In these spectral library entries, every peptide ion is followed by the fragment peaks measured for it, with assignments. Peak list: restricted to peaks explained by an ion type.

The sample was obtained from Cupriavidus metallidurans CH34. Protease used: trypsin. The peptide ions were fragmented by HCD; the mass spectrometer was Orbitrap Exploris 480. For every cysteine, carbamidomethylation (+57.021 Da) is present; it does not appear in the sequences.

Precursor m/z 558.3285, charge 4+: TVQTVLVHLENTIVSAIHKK
173.128 (100) = a2
201.123 (19) = b2
212.103 (4) = internal QT-H2O
230.113 (3) = internal QT
237.134 (3) = internal VH
251.150 (4) = internal HL
266.161 (11) = internal HK
275.208 (5) = y2
311.171 (3) = b3-H2O
329.182 (3) = b3
342.210 (3) = y6++
391.748 (3) = y7++
409.220 (4) = internal SAIH
412.267 (12) = y3
525.352 (5) = y4
596.388 (5) = y5
683.420 (25) = y6
745.426 (6) = y13++
774.449 (3) = b14++
782.488 (28) = y7
895.573 (3) = y8
Match probability: 99%

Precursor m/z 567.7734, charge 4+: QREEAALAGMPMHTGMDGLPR
158.092 (24) = y1-NH3
175.119 (66) = y1
343.165 (24) = b6++
442.276 (45) = y4
483.235 (29) = y9-H2O++
543.254 (26) = b4
606.287 (27) = y11++
614.290 (41) = b5
685.325 (100) = b6
745.365 (37) = y7
798.413 (27) = b7
846.411 (58) = y8
983.474 (26) = y9
Match probability: 99%

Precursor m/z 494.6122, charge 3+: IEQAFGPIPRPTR
155.081 (27) = internal GP
158.092 (16) = y1-NH3
172.109 (16) = internal QA-CO
175.118 (56) = y1
200.103 (17) = internal QA
215.139 (98) = a2
243.133 (49) = b2
276.167 (49) = y2
313.689 (15) = y5++
418.758 (15) = y7++
447.269 (81) = y8++
520.804 (71) = y9++
556.323 (91) = y10++
609.347 (46) = y5-NH3
611.347 (21) = y11-H2O++
611.841 (54) = y11-NH3++
620.352 (100) = y11++
675.868 (18) = y12-H2O++
684.875 (54) = y12++
876.498 (16) = y8-NH3
Match probability: 99%

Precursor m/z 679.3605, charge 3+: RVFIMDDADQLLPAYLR
169.097 (13) = internal PA
175.119 (35) = y1
310.182 (20) = y5++
516.331 (19) = b4
619.356 (100) = y5
647.368 (16) = b5
732.442 (33) = y6
762.393 (15) = b6
845.513 (16) = y7
877.425 (27) = b7
1063.486 (34) = b9
1191.544 (31) = b10
Match probability: 99%